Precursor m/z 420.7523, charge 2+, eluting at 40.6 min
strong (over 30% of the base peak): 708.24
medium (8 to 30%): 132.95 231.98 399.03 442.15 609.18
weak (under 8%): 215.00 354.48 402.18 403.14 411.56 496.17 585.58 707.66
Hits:
* IWVPIVN, high, 98%
Mods: none | Formula: C42H65N9O9 | Precursor error: -0.6 ppm | Matched intensity: 94% | Bonds covered: 4 of 6 | From protein: Translation initiation factor 5A (eif5a, Q9HP78) | Location: 65-71 | Organism: Halobacterium salinarum | Measured neutral mass: 839.490 Da
Explained peaks:
mz,ion
708.24,b6
609.18,b5
132.95,y1
399.03,b3
231.98,y2
442.15,y4
215.00,y2-NH3
496.17,b4

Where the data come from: Organisms in this study: Halobacterium salinarum and Homo sapiens. The study monitors systematic precursor mass shifts in high-resolution LC-MS/MS proteomics data, using tryptic digests of Halobacterium salinarum NRC-1 lysates, including a gas vesicle-depleted lysate, and human lung adenocarcinoma cell line lysates. This run is a gas vesicle-depleted lysate of H. salinarum NRC-1. Recorded for this sample: strain: NRC-1; material: gas vesicle-depleted cell lysate; medium: complex Halobacterium medium with trace metals (CM+). Digestion enzyme: trypsin. The instrument in this experiment was LTQ Orbitrap; ions were fragmented by CID. Fragment masses are of low resolution, good to about 0.5 m/z.